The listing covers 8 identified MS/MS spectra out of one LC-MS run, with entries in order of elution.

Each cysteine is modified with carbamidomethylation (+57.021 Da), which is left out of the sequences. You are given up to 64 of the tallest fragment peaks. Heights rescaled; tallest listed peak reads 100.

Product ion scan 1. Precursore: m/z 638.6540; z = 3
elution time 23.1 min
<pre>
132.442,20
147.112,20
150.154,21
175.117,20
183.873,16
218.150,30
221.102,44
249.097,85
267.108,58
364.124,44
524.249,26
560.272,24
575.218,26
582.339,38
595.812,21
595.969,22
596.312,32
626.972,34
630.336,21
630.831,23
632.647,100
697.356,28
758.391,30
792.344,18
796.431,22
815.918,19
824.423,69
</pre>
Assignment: EHDQTLHEKVDHLNAK
How sure: 90%
Error: +0.5 ppm
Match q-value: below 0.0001
Assigned peaks:
147.112,y_1
218.150,y_2
582.339,y_5
697.356,y_6
796.431,y_7
595.812,y_10^2
824.423,y_14^2
267.108,b_2
758.391,y_13-17^2
815.918,y_14-17^2
249.097,b_2-18
364.124,b_3-18
632.647,precursor-18^3

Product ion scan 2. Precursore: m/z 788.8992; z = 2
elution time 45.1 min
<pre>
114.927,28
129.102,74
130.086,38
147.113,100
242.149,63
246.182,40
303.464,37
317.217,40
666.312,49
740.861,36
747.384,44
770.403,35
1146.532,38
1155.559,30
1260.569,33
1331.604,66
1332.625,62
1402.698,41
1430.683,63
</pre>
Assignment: GAIYEGRPNGMNAVK
How sure: 90%
Error: +0.7 ppm
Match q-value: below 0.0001
Assigned peaks:
147.113,y_1
246.182,y_2
317.217,y_3
242.149,b_3
747.384,b_7
1146.532,b_11
1260.569,b_12
1331.604,b_13
666.312,b_13^2
1430.683,b_14
129.102,y_1-18
130.086,y_1-17
1155.559,y_11-17

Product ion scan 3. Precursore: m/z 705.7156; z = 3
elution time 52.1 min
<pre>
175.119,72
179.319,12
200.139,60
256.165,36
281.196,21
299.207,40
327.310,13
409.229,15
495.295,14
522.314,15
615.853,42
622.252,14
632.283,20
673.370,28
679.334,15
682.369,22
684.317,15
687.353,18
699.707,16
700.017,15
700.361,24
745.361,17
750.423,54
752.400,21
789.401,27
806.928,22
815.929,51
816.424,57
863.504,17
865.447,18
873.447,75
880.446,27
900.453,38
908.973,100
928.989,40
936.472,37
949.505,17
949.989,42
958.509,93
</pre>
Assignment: AKVADEGVDLEYGARPLRR
How sure: 90%
Error: +0.8 ppm
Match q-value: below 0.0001
Assigned peaks:
175.119,y_1
615.853,y_10^2
673.370,y_11^2
815.929,y_14^2
873.447,y_15^2
908.973,y_16^2
958.509,y_17^2
200.139,b_2
299.207,b_3
806.928,y_14-18^2
900.453,y_16-17^2
949.505,y_17-18^2
949.989,y_17-17^2
281.196,b_3-18
752.400,b_8-18
699.707,precursor-18^3
816.424,y_14^2 M+1

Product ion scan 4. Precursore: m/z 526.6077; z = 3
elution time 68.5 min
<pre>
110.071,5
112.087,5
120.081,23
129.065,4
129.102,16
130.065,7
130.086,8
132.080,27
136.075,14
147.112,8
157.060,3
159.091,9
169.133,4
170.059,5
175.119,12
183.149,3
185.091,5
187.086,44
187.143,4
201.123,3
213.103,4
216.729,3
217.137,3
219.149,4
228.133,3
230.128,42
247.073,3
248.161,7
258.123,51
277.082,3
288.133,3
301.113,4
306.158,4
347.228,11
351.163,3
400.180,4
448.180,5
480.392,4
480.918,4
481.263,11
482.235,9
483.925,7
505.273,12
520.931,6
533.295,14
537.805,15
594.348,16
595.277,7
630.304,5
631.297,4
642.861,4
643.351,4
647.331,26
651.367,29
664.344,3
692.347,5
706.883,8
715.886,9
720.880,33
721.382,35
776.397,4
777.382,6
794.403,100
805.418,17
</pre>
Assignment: M(ox)ENLLRPIYQER
How sure: 99%
Error: -1.2 ppm
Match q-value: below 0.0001
Assigned peaks:
175.119,y_1
595.277,y_4
805.418,y_6
481.263,y_7^2
537.805,y_8^2
594.348,y_9^2
651.367,y_10^2
715.886,y_11^2
277.082,b_2
642.861,y_10-17^2
706.883,y_11-18^2
505.273,precursor-64^3
520.931,precursor-17^3
112.087,immonium R-17
136.075,immonium Y
Another precursor seems to contribute: AWFNGEVTK [z=2] - y_1 147.112, y_2 248.161, b_2 258.123, y_3 347.228, y_5 533.295, y_6 647.331, y_7 794.403

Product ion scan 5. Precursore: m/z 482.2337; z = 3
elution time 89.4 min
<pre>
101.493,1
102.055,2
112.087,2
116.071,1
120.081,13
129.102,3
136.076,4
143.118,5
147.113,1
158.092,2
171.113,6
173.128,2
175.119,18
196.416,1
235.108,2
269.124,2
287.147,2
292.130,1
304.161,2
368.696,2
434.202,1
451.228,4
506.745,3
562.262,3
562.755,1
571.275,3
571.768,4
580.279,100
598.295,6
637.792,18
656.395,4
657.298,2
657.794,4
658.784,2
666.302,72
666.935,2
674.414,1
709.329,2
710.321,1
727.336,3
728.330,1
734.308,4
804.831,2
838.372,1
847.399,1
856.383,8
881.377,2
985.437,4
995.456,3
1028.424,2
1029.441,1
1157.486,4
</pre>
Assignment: LGDFREEFFER
How sure: 99%
Error: +0.7 ppm
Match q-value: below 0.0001
Assigned peaks:
175.119,y_1
304.161,y_2
451.228,y_3
598.295,y_4
727.336,y_5
856.383,y_6
506.745,y_7^2
580.279,y_8^2
637.792,y_9^2
666.302,y_10^2
171.113,b_2
847.399,b_7
158.092,y_1-17
434.202,y_3-17
709.329,y_5-18
838.372,y_6-18
995.456,y_7-17
571.768,y_8-17^2
657.298,y_10-18^2
657.794,y_10-17^2
562.262,b_9-18^2
562.755,b_9-17^2
143.118,a_2
102.055,immonium E
112.087,immonium R-17
120.081,immonium F

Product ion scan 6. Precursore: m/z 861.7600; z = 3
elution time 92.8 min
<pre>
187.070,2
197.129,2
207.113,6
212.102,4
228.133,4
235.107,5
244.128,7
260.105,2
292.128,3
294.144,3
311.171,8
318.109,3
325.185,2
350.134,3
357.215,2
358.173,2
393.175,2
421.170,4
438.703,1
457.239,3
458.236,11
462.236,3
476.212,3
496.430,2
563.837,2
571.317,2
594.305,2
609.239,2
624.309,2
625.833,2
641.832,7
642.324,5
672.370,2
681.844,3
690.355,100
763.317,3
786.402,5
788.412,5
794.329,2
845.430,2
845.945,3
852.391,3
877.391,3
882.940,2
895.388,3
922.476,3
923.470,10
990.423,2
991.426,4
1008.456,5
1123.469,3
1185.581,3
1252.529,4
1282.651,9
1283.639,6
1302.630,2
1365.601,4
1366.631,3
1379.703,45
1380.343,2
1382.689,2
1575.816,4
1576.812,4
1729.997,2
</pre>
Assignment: AYGEMQTLNPVPPYVHNTLPGRE
How sure: 99%
Error: -0.2 ppm
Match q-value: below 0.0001
Assigned peaks:
458.236,y_4
571.317,y_5
672.370,y_6
786.402,y_7
923.470,y_8
462.236,y_8^2
1185.581,y_10
1282.651,y_11
641.832,y_11^2
1379.703,y_12
690.355,y_12^2
1575.816,y_14
788.412,y_14^2
845.430,y_15^2
235.107,b_2
292.128,b_3
421.170,b_4
1008.456,b_9
681.844,y_12-17^2
763.317,b_7-18
877.391,b_8-17
990.423,b_9-18
991.426,b_9-17
207.113,a_2
393.175,a_4
187.070,int GE
197.129,int PV
212.102,int NP
228.133,int LN
260.105,int MQ
311.171,int NPV
318.109,int GEM
325.185,int LNP
350.134,int YGE
358.173,int PPY
457.239,int QTLN
594.305,int PPYVH
1576.812,y_14 M+1

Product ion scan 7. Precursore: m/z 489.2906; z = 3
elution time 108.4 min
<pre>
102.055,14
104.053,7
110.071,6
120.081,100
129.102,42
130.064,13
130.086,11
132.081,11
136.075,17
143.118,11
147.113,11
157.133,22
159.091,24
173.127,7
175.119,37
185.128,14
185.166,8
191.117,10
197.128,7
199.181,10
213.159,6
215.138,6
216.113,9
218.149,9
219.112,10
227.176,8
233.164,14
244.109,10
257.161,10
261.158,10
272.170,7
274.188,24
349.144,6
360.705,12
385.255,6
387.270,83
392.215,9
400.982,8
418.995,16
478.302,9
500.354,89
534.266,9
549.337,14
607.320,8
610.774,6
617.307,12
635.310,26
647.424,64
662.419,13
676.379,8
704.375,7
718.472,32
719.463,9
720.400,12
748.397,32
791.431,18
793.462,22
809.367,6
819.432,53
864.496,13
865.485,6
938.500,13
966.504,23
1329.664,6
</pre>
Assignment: TFRETLAFLIVR
How sure: 99%
Error: +3.2 ppm
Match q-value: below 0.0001
Assigned peaks:
175.119,y_1
274.188,y_2
387.270,y_3
500.354,y_4
647.424,y_5
534.266,b_4
635.310,b_5
748.397,b_6
819.432,b_7
966.504,b_8
257.161,y_2-17
617.307,b_5-18
607.320,a_5
720.400,a_6
157.133,int LA-28
185.128,int LA
185.166,int IV-28
191.117,int AF-28
197.128,int TL-18
199.181,int LI-28
213.159,int IV
215.138,int TL
219.112,int AF
227.176,int LI
233.164,int FL-28
261.158,int FL
102.055,immonium E
120.081,immonium F

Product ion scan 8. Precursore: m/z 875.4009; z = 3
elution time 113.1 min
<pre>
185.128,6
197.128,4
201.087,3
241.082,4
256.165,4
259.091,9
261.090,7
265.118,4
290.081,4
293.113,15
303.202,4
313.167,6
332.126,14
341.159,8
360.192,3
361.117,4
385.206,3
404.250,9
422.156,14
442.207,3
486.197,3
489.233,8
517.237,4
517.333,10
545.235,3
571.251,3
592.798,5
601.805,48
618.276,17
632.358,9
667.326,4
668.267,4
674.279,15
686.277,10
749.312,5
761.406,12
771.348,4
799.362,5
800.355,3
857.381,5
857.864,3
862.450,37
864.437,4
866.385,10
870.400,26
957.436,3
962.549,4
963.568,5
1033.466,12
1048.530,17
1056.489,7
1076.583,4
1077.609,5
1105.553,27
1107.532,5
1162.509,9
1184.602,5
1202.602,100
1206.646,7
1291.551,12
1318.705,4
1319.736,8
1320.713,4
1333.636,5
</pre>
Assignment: ALAECEPVYEEMPGWTEDITGVK
How sure: 99%
Error: -0.5 ppm
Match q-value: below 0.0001
Assigned peaks:
303.202,y_3
404.250,y_4
517.333,y_5
632.358,y_6
761.406,y_7
862.450,y_8
1048.530,y_9
1105.553,y_10
1202.602,y_11
601.805,y_11^2
1333.636,y_12
667.326,y_12^2
185.128,b_2
256.165,b_3
385.206,b_4
545.235,b_5
674.279,b_6
870.400,b_8
1033.466,b_9
1162.509,b_10
1291.551,b_11
1184.602,y_11-18
592.798,y_11-18^2
197.128,int PV
201.087,int AE
241.082,int EE-18
259.091,int EE
261.090,int EM
265.118,int YE-28
290.081,int EC
293.113,int YE
341.159,int PGW
360.192,int PVY
361.117,int AEC
422.156,int YEE
442.207,int PGWT
489.233,int EPVY
571.251,int PGWTE
618.276,int PVYEE
686.277,int PGWTED
749.312,int PVYEEM

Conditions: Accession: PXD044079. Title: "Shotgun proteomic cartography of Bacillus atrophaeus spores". The sample was taken from Bacillus atrophaeus ATCC 9372. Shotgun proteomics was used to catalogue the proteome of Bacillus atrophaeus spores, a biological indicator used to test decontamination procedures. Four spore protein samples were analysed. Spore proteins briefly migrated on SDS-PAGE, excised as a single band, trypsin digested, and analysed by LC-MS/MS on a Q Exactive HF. The sample: strain: ATCC 9372; material: spores; extract: SDS-PAGE single band, trypsin digest. The enzyme used for digestion was trypsin. Data were collected on Q Exactive HF.